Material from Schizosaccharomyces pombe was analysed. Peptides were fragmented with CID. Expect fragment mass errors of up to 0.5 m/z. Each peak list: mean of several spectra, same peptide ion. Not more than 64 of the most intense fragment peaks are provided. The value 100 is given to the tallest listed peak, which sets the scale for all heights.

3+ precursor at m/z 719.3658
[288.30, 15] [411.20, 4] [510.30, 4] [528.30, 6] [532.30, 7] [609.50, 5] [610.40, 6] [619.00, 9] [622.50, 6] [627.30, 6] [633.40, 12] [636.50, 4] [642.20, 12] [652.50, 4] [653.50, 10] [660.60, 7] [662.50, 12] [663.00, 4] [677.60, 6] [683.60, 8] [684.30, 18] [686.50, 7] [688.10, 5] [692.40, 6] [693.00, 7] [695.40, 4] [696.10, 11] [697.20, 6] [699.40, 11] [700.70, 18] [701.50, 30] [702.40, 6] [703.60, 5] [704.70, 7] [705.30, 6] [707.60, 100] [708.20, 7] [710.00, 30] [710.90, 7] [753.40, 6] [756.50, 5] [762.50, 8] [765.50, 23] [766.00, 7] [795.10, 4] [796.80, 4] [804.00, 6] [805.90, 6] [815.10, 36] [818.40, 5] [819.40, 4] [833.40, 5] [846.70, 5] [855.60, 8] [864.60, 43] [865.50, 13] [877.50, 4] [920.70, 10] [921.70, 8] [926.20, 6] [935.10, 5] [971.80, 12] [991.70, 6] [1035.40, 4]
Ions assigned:
288.30,y2
532.30,y4
633.40,y5
833.40,y7
920.70,y8
622.50,y11^2
765.50,y14^2
815.10,y15^2
864.60,y16^2
971.80,y18^2
528.30,b5
627.30,b6
619.00,b12^2
662.50,b13^2
762.50,b15^2
877.50,b17^2
935.10,b18^2
991.70,b19^2
653.50,b13-18^2
710.00,b14-18^2
Possible sequences:
- VDTIVVSAQHADSISTEDLR - 99%
Cleavages seen: 12 of 19; Order not shown by the fragments: V1-D2, T3-I4, S7-Q9, H10-D12, I14-S15